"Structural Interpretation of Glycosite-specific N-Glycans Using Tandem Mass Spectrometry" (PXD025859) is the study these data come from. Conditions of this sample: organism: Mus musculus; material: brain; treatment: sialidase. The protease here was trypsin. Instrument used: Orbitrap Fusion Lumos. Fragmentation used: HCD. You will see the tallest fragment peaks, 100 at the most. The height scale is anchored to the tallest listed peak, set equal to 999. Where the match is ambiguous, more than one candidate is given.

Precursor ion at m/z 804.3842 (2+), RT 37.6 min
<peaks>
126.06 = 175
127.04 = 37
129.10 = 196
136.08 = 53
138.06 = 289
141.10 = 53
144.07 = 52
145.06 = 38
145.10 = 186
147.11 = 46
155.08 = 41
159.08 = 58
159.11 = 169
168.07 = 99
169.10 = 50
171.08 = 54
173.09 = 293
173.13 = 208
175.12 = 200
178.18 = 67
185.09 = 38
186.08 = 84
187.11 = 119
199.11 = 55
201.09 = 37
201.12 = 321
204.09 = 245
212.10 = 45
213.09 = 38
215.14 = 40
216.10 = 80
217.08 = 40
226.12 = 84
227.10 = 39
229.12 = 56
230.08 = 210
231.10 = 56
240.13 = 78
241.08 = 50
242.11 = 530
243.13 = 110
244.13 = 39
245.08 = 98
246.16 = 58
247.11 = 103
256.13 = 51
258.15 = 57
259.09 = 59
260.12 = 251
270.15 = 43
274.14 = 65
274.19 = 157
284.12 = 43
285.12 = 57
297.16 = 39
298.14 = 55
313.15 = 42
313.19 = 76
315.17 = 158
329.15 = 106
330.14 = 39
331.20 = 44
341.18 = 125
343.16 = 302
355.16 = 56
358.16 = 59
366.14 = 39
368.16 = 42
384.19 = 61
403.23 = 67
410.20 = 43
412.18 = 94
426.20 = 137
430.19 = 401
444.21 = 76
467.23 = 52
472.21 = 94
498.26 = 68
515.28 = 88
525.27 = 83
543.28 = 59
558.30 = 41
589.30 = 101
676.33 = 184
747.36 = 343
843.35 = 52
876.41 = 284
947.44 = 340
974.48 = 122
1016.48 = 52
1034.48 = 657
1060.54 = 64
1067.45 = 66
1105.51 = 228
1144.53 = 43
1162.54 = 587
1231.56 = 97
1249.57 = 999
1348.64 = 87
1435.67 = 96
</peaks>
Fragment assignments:
175.12 → y1+ +R
274.19 → y2+ +V
403.23 → y3+ +Q(+0.98)
589.30 → y5+ +GE
676.33 → y6+ +S
747.36 → y7+ +A
876.41 → y8+ +E
947.44 → y9+ +A
1034.48 → y10+ +S
1105.51 → y11+ +A
1162.54 → y12+ +G
1249.57 → y13+ +S
1348.64 → y14+ +V
1435.67 → y15+ +S
173.09 → b2+ +TA
260.12 → b3+ +S
430.19 → y8-NH3++
1016.48 → y10-H2O+
1144.53 → y12-H2O+
1231.56 → y13-H2O+
155.08 → b2-H2O+
242.11 → b3-H2O+
341.18 → b4-H2O+
145.10 → a2+
145.06 → internal SG
159.08 → internal AS
159.11 → internal SV-CO
169.10 → internal SV-H2O
187.11 → internal SV
201.09 → internal AE
201.12 → internal Q(+0.98)V-CO
216.10 → internal SGA
226.12 → internal VSG-H2O
229.12 → internal Q(+0.98)V
231.10 → internal EQ(+0.98)-CO
240.13 → internal ASV-H2O
241.08 → internal EQ(+0.98)-H2O
244.13 → internal VSG
256.13 → internal SVS-H2O
258.15 → internal ASV
259.09 → internal EQ(+0.98)
274.14 → internal SVS
315.17 → internal VSGA
358.16 → internal EQ(+0.98)V
Sequence: TASVSGASAEASGEQ(+0.98)VR
Confidence in the match: confident
Calculated monoisotopic mass: 1606.7435 Da
Error: +6.5 ppm
Intensity explained: 63%
Source protein: Centrosomal protein of 170 kDa protein B (Cep170b, Q80U49)
Protein positions: 369-385
Organism: Mus musculus
Neutral mass: 1606.754 Da
Stretches of unproven order: T1-A2, G13-E14